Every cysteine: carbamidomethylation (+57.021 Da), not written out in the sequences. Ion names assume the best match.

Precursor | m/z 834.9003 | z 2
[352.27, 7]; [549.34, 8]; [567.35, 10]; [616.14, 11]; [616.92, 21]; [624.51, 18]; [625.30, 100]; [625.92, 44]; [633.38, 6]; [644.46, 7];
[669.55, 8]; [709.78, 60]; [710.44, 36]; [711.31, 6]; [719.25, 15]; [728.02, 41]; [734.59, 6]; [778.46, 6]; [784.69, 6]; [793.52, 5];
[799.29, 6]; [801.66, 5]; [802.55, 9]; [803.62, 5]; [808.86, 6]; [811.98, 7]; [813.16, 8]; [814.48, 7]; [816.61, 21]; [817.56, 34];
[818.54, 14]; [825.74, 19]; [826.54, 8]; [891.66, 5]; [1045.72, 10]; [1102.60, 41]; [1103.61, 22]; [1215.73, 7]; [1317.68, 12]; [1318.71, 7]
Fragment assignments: y7 (891.66), y9 (1102.60), y10++ (616.14), y11 (1317.68), y12++ (728.02), y13++ (784.69), b3 (352.27), b5 (567.35), b7 (778.46), b5-H2O (549.34), p-H2O++ (825.74), y9 iso1 (1103.61), y11 iso1 (1318.71)
Proposed peptide: TLHSQPNSPFYSYK
Confidence: very likely
Also possible: none found
Mods: none | Molecular formula: C77H109N19O23 | Theoretical neutral mass: 1667.7944 Da | Precursor mass error: -5.0 ppm | Share of listed intensity explained: 29% | Bond coverage: 6 of 13 | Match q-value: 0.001 | Source protein: Sulfatase N-terminal domain-containing protein (CHLRE_04g226050v5, A0A2K3DUM3) | Location: 361-374 | Organism: Chlamydomonas reinhardtii | Precursor neutral mass: 1667.786 Da | Order not shown by the fragments: P6-N7, S8-K14

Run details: The sample is from Chlamydomonas reinhardtii. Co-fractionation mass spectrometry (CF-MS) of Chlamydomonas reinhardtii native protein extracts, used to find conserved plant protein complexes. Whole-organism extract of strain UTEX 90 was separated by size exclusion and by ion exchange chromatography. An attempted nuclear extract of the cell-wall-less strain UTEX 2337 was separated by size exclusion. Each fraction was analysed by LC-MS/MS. Conditions of this sample: run type: fraction series; strain: UTEX 2337 (cell wall-less); material: whole cells; extract: nuclear extract (CelLytic PN kit); method: size exclusion fractionation (BioSep-SEC-s4000), Orbitrap Fusion; fraction: 34. The digest was prepared with trypsin. Low-resolution MS/MS; allow 0.5 m/z on fragment masses.